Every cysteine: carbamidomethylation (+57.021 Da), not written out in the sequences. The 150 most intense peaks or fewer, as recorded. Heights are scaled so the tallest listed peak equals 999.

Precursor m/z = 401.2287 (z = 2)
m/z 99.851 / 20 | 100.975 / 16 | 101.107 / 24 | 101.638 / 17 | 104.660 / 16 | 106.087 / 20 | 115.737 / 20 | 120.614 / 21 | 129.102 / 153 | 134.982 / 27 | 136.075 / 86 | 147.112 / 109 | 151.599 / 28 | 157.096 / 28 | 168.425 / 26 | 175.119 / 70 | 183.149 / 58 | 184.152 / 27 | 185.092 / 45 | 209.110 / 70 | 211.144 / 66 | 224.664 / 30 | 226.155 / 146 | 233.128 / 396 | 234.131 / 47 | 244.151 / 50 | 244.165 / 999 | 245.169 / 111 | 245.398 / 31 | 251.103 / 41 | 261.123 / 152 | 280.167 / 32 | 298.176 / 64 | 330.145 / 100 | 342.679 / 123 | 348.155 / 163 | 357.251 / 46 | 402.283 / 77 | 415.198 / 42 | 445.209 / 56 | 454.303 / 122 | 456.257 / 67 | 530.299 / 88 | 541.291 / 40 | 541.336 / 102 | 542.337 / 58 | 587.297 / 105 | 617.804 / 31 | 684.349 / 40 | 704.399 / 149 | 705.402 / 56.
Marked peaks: 101.107: imm(K); 129.102: y1-H2O; 136.075: imm(Y); 147.112: y1; 157.096: internal SP-CO; 183.149: internal PL-CO; 185.092: internal SP; 211.144: internal PL; 226.155: y2-H2O; 233.128: a2; 234.131: a2 M+1; 244.165: y2; 245.169: y2 M+1; 251.103: internal YS; 261.123: b2; 280.167: internal SPL-H2O; 298.176: internal SPL; 330.145: b3-H2O; 348.155: b3; 357.251: y3; 445.209: b4; 454.303: y4; 541.336: y5; 542.337: y5 M+1; 704.399: y6; 705.402: y6 M+1
Sequence: PYSPLPK
Certainty: 0.99
Precursor mass error: -0.5 ppm; Intensity explained: 76%; From protein: Uncharacterized protein (Fjoh_2059, A5FI83); Location: 1118-1124; Taxon: Flavobacterium johnsoniae; Neutral mass: 800.443 Da; Termini: one end was not made by the enzyme

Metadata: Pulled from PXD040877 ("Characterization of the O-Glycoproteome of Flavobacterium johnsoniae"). The sample was taken from Flavobacterium johnsoniae UW101. Conditions of this sample: strain: UW101; extract: SDS-PAGE gel bands, trypsin digest. Protein digestion was performed with trypsin. Which instrument? Orbitrap Fusion Lumos.